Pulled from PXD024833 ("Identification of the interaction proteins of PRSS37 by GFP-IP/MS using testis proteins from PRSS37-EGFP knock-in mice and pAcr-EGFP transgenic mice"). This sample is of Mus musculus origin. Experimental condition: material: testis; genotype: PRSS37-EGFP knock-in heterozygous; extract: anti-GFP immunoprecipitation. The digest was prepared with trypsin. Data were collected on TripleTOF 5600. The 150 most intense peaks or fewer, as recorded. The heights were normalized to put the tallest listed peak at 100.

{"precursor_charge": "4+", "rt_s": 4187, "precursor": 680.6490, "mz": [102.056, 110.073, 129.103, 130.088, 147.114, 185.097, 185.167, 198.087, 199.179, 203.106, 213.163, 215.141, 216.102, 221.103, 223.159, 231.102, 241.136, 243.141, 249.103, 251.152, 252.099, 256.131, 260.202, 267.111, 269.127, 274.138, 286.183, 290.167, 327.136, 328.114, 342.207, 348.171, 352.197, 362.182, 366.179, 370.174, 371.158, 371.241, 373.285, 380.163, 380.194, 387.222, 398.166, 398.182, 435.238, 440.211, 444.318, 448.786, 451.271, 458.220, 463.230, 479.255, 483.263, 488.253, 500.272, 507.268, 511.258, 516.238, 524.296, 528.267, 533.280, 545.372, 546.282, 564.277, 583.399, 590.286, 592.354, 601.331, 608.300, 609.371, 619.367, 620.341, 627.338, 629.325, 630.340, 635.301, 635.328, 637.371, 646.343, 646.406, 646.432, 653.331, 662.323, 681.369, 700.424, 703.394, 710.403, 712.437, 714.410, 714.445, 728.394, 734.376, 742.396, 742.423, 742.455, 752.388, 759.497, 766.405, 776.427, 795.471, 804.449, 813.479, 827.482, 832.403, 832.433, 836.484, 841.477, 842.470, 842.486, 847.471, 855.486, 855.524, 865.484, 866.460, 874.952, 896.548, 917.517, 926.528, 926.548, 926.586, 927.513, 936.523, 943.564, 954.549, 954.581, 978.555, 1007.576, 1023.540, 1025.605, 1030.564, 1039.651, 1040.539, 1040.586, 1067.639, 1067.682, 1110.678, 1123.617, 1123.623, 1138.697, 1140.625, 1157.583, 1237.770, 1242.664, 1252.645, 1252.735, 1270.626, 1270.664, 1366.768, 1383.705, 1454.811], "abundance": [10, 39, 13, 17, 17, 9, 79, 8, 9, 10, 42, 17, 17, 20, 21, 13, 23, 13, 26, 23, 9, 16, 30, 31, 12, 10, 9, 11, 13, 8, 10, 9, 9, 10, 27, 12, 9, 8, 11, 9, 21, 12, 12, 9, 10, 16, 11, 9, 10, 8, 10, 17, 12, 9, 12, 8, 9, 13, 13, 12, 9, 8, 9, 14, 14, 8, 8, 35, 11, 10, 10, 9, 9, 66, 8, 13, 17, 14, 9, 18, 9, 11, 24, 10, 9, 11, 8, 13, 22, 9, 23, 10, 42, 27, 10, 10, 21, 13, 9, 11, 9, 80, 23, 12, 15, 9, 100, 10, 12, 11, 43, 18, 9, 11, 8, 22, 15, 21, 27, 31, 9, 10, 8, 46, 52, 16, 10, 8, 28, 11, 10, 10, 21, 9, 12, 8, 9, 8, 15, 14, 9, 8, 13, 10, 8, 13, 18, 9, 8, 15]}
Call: LVLTREELLANTELVEHITTALIK (0.99)
Mods: none
Theoretical neutral mass: 2718.5531 Da
Intensity explained: 34%
Bonds covered: 18 of 23
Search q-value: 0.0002
Protein: Intraflagellar transport protein 172 homolog (Ift172, Q6VH22)
Species: Mus musculus
Peak identities: E immonium at 102.06 | H immonium at 110.07 | y1-18 at 129.10 | y1-17 at 130.09 | y1 at 147.11 | a2 at 185.17 | b2 at 213.16 | int(TTA-18) at 256.13 | y2 at 260.20 | int(TTA) at 274.14 | int(HIT) at 352.20 | int(EHI-18) at 362.18 | int(VEH) at 366.18 | y7-18^2+ at 371.24 | y3 at 373.29 | int(EHI) at 380.19 | int(ITTA) at 387.22 | y4 at 444.32 | y8^2+ at 448.79 | y5 at 545.37 | b5 at 583.40 | y6 at 646.41 | b6 at 712.44 | y7 at 759.50 | a7 at 813.48 | y22^3+ at 836.48 | b7 at 841.48 | b7 13C at 842.49 | y8 at 896.55 | b8 at 954.55 | y9-18 at 1007.58 | y9 at 1025.61 | a9 at 1039.65 | b9 at 1067.64 | b10 at 1138.70 | y11 at 1237.77 | b11 at 1252.74